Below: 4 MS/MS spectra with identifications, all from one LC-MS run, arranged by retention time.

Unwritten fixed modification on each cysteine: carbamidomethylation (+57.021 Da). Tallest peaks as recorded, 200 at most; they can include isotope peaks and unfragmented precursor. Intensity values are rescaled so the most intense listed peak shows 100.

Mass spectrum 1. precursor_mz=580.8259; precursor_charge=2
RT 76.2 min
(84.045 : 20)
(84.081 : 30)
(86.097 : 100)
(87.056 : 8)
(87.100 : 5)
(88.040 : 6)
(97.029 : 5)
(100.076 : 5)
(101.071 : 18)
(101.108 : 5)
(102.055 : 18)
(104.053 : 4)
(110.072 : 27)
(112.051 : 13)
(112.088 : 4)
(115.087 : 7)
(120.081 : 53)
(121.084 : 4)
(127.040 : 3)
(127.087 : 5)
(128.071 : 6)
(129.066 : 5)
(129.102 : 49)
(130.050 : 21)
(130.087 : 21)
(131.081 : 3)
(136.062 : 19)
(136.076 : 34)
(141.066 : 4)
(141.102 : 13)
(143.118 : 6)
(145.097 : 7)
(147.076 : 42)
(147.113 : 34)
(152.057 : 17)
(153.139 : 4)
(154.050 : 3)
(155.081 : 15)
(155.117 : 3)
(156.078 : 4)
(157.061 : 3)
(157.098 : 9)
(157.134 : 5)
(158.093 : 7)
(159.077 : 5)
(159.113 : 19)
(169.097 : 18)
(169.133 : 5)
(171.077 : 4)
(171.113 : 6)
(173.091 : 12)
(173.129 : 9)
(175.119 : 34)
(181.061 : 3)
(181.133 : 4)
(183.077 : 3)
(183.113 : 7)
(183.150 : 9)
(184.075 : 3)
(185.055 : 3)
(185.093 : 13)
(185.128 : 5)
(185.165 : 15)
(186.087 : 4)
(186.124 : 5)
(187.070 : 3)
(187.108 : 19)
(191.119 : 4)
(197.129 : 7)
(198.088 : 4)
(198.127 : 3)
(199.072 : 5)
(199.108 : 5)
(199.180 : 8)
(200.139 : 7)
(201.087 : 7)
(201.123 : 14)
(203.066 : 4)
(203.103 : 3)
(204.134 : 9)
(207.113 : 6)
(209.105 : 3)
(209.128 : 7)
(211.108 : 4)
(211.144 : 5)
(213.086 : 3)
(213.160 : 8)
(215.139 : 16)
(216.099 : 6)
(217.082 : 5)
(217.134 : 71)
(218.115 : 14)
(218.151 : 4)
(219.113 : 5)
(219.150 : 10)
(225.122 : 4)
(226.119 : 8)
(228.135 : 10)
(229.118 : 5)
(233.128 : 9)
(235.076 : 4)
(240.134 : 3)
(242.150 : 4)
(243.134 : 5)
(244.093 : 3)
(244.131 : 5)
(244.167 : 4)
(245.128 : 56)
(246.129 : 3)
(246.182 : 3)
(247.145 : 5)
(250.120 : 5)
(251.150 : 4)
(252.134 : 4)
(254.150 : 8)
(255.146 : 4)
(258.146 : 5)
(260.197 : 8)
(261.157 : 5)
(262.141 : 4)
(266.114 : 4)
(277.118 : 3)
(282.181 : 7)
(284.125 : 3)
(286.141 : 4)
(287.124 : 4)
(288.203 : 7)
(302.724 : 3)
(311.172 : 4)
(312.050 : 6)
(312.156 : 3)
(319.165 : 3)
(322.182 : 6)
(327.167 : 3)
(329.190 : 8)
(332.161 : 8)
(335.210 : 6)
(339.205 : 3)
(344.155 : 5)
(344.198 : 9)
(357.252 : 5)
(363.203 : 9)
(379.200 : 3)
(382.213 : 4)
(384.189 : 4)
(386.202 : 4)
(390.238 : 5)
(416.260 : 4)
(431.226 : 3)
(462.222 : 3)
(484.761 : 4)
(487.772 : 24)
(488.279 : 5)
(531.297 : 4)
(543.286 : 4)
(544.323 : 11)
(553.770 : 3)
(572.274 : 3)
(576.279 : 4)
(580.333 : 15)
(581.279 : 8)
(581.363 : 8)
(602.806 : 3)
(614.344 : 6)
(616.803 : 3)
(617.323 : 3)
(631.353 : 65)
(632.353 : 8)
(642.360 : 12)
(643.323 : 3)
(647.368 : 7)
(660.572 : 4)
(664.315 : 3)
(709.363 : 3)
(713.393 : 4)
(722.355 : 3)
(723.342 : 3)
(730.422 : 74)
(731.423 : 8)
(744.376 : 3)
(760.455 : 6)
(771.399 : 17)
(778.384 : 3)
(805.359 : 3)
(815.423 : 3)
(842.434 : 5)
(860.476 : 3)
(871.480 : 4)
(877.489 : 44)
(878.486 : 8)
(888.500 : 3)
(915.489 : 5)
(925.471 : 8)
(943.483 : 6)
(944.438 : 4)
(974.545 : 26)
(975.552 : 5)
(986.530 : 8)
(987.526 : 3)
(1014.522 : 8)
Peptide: VSPFVSQQIR
P(correct): 99%
Share of listed intensity explained: 33%
Backbone bonds with an ion: 8 of 9
Residues whose order the peaks leave open: V1-S2
Interpreted peaks:
- 84.045: Q-NH3 immonium
- 86.097: L/I immonium
- 87.100: L/I immonium isotope
- 101.071: Q immonium
- 112.088: R-NH3 immonium
- 120.081: F immonium
- 121.084: F immonium isotope
- 158.093: y1-NH3
- 159.113: a2
- 169.097: b2-H2O
- 175.119: y1
- 187.108: b2
- 288.203: y2
- 332.161: int. SPF
- 344.155: int. SQQ
- 344.198: int. PFV
- 416.260: y3
- 431.226: b4
- 487.772: y8^2+
- 488.279: y8^2+ isotope
- 544.323: y4
- 631.353: y5
- 632.353: y5 isotope
- 713.393: y6-NH3
- 730.422: y6
- 731.423: y6 isotope
- 877.489: y7
- 878.486: y7 isotope
- 974.545: y8
- 975.552: y8 isotope
- 986.530: b9
- 987.526: b9 isotope

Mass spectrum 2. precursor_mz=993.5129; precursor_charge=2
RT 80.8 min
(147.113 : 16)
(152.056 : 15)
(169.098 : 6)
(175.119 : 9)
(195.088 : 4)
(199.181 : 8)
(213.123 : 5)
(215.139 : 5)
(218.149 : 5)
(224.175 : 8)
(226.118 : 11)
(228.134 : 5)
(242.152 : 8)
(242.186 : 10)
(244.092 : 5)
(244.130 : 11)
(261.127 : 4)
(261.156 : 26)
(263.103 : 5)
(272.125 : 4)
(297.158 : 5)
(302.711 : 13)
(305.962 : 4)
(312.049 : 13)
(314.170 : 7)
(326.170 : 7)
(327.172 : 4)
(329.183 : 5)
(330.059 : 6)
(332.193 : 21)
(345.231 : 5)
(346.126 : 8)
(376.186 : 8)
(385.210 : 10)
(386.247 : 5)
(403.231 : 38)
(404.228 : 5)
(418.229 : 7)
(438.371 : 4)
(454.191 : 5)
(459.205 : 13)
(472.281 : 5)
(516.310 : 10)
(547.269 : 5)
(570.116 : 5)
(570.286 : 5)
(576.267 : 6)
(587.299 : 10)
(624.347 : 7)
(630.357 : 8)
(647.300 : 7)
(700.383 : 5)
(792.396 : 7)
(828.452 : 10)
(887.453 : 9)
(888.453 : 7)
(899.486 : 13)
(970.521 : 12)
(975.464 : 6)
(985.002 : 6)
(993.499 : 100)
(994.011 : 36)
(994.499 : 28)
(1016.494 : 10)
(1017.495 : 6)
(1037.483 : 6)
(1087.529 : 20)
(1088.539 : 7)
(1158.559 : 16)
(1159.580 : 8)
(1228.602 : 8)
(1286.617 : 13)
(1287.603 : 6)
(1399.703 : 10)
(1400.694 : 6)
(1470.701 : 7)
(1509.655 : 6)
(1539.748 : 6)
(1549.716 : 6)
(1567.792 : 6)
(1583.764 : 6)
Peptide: KLTEDLQAAEEQNLAANK
P(correct): 99%
Share of listed intensity explained: 46%
Backbone bonds with an ion: 15 of 17
Residues whose order the peaks leave open: K1-L2, T3-E4
Interpreted peaks:
- 147.113: y1
- 215.139: int. LT
- 224.175: b2-H2O
- 228.134: int. NL
- 242.186: b2
- 244.130: y2-NH3
- 261.156: y2
- 272.125: int. AAE
- 332.193: y3
- 346.126: int. TED
- 403.231: y4
- 459.205: int. LTED
- 472.281: b4
- 516.310: y5
- 570.286: b5-NH3
- 587.299: b5
- 630.357: y6
- 700.383: b6
- 792.396: b14^2+
- 828.452: b7
- 887.453: y8
- 888.453: y8 isotope
- 899.486: b8
- 970.521: b9
- 985.002: precursor-NH3^2+
- 1016.494: y9
- 1017.495: y9 isotope
- 1087.529: y10
- 1088.539: y10 isotope
- 1158.559: y11
- 1228.602: b11
- 1286.617: y12
- 1399.703: y13
- 1470.701: b13
- 1583.764: b14

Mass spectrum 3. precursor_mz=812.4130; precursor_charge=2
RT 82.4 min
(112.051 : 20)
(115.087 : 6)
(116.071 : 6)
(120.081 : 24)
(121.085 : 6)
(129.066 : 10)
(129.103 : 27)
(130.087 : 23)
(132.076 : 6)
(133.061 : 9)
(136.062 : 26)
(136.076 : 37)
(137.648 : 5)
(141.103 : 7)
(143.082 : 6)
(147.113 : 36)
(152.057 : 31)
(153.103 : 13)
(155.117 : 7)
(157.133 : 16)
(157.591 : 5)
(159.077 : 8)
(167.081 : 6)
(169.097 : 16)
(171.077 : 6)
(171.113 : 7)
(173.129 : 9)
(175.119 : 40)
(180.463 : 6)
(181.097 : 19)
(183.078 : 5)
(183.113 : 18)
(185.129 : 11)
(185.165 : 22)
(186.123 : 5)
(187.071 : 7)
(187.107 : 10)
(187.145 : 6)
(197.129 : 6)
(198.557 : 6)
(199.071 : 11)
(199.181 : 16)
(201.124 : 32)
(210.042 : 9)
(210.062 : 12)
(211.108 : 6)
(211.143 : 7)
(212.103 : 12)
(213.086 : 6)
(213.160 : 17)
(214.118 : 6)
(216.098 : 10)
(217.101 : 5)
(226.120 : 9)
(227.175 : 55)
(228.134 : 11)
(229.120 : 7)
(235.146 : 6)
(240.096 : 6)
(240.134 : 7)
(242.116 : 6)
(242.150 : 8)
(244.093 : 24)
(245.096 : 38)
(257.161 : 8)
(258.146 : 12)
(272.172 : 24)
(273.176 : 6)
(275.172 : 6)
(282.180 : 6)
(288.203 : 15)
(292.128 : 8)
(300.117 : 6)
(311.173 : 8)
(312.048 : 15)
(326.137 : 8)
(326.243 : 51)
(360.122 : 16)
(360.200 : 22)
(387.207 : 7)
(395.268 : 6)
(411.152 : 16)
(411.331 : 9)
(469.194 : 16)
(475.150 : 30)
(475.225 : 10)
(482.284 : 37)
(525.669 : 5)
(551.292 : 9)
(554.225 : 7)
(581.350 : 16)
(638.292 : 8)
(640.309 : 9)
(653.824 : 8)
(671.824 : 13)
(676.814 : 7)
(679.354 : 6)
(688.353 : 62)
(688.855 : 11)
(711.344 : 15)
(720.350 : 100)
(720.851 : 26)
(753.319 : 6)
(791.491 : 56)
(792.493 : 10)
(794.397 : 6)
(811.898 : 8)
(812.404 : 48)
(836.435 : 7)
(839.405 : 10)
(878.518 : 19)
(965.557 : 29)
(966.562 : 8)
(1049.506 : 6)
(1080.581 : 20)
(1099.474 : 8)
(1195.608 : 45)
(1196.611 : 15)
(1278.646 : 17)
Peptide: ALPM[+15.9949]DDSSPIVGHIR
P(correct): 99%
Share of listed intensity explained: 35%
Backbone bonds with an ion: 11 of 14
Residues whose order the peaks leave open: A1-L2, P9-I10, G12-H13
Interpreted peaks:
- 157.133: a2
- 175.119: y1
- 185.129: b2
- 282.180: b3
- 288.203: y2
- 360.122: int. PM[+15.9949]D
- 475.150: int. PM[+15.9949]DD
- 482.284: y4
- 581.350: y5
- 671.824: y12^2+
- 688.353: y13-CH4SO^2+
- 688.855: y13-CH4SO^2+ isotope
- 711.344: y13-H2O^2+
- 720.350: y13^2+
- 720.851: y13^2+ isotope
- 791.491: y7
- 792.493: y7 isotope
- 878.518: y8
- 965.557: y9
- 966.562: y9 isotope
- 1080.581: y10
- 1195.608: y11
- 1196.611: y11 isotope
- 1278.646: y12-CH4SO

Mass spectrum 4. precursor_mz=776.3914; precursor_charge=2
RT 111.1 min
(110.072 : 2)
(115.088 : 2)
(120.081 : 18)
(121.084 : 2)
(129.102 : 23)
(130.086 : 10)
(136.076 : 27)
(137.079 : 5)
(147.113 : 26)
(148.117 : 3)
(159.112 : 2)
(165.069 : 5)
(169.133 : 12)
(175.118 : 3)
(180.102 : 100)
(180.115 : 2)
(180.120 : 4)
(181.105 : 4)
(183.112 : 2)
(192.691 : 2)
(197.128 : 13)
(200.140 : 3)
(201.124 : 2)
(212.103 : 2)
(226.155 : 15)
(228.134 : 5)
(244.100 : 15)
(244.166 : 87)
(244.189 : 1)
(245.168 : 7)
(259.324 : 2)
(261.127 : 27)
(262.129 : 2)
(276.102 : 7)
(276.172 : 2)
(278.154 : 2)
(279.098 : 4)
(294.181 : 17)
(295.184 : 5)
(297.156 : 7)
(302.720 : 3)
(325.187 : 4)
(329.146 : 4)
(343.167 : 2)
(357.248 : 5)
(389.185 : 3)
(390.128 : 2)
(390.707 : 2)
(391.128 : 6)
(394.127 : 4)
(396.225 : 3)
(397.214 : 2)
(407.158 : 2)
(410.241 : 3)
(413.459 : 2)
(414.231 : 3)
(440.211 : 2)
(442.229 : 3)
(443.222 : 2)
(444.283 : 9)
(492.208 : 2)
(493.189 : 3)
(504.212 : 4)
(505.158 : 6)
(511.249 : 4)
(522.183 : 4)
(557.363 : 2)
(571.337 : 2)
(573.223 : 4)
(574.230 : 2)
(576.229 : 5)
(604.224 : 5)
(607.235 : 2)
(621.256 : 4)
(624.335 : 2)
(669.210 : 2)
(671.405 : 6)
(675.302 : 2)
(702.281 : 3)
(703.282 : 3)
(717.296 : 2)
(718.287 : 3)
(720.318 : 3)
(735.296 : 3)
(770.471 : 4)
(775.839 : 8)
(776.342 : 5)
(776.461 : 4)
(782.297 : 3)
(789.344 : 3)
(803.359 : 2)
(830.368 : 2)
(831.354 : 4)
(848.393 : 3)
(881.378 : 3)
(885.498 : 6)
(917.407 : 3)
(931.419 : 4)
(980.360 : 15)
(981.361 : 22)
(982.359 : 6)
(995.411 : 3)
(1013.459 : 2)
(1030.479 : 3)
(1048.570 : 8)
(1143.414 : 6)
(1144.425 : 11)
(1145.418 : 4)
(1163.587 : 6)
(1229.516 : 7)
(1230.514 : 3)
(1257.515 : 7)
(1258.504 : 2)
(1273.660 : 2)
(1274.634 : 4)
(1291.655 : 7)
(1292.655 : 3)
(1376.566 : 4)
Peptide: LM[+15.9949]QDYDVNISIPK
P(correct): 99%
Share of listed intensity explained: 45%
Backbone bonds with an ion: 11 of 12
Residues whose order the peaks leave open: L1-M2
Interpreted peaks:
- 129.102: y1-H2O
- 130.086: y1-NH3
- 136.076: Y immonium
- 137.079: Y immonium isotope
- 147.113: y1
- 148.117: y1 isotope
- 197.128: b2-CH4SO
- 226.155: y2-H2O
- 244.166: y2
- 245.168: y2 isotope
- 261.127: b2
- 262.129: b2 isotope
- 325.187: b3-CH4SO
- 329.146: int. DVN
- 357.248: y3
- 389.185: b3
- 391.128: int. M[+15.9949]QD
- 394.127: int. DYD
- 407.158: int. QDY
- 440.211: b4-CH4SO
- 442.229: int. DVNI
- 444.283: y4
- 492.208: int. YDVN
- 493.189: int. DYDV
- 504.212: b4
- 522.183: int. QDYD
- 557.363: y5
- 671.405: y6
- 770.471: y7
- 782.297: b6
- 881.378: b7
- 885.498: y8
- 931.419: b8-CH4SO
- 995.411: b8
- 1048.570: y9
- 1163.587: y10
- 1273.660: y11-H2O
- 1274.634: y11-NH3
- 1291.655: y11
- 1292.655: y11 isotope

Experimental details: Species listed for the study: Caenorhabditis elegans and Homo sapiens. Digestion protease: trypsin. Precursors were fragmented using HCD; instrument: Q Exactive HF.